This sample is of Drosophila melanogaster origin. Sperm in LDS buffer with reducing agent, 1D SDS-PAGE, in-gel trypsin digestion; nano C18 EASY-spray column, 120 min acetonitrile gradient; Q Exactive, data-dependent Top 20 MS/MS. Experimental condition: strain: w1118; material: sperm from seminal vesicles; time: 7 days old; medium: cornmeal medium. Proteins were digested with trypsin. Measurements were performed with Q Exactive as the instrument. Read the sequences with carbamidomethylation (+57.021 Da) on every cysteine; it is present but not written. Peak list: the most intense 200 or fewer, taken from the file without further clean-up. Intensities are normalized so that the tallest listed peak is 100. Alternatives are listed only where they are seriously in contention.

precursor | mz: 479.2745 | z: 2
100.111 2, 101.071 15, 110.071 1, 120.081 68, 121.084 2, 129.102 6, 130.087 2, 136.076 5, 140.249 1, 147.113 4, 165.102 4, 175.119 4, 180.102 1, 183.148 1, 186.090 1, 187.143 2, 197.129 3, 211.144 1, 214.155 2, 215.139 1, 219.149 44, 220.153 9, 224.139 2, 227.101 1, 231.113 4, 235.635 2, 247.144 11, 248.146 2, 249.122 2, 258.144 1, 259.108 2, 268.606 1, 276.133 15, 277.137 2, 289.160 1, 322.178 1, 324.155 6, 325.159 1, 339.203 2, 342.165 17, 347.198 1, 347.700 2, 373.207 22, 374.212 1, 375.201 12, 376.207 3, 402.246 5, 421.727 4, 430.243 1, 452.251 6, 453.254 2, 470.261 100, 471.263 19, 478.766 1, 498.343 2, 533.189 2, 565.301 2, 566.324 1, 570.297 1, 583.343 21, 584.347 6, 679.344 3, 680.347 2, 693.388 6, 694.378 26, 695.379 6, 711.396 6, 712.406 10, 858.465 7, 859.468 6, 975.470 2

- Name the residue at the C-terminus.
  K = lysine.

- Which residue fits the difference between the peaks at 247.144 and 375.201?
  A difference of 128.057 is observed; it matches glutamine (Q), residue mass 128.059.

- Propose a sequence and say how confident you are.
  VFQLPPEK
Reliability: 99%
Not ruled out: nothing close

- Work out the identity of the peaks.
  470.261: y4
120.081: imm. F
219.149: a2
694.378: y6-NH3
373.207: y3
583.343: y5
471.263: y4 M+1
276.133: internal FQ
101.071: imm. Q
375.201: b3
247.144: b2
220.153: a2 M+1
858.465: y7
452.251: y4-H2O
711.396: y6
324.155: internal PPE
695.379: y6-NH3 M+1
859.468: y7 M+1
129.102: y1-H2O
584.347: y5 M+1
693.388: y6-H2O
147.113: y1
376.207: b3 M+1
130.087: y1-NH3
121.084: imm. F M+1
248.146: b2 M+1
277.137: internal FQ M+1
235.635: y4^2
339.203: internal QLP
453.254: y4-H2O M+1
211.144: internal LP
566.324: y5-NH3
258.144: y2-H2O
227.101: internal PE
347.198: y6-H2O^2
183.148: internal LP-CO
325.159: internal PPE M+1
374.212: y3 M+1

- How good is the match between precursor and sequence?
  The mass error is +1.4 ppm, as the calculated m/z is 479.2738.

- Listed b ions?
  b2 and b3.

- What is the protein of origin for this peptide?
  Male fertility factor kl3 (kl-3, A8Y5B7), residues 900 to 907.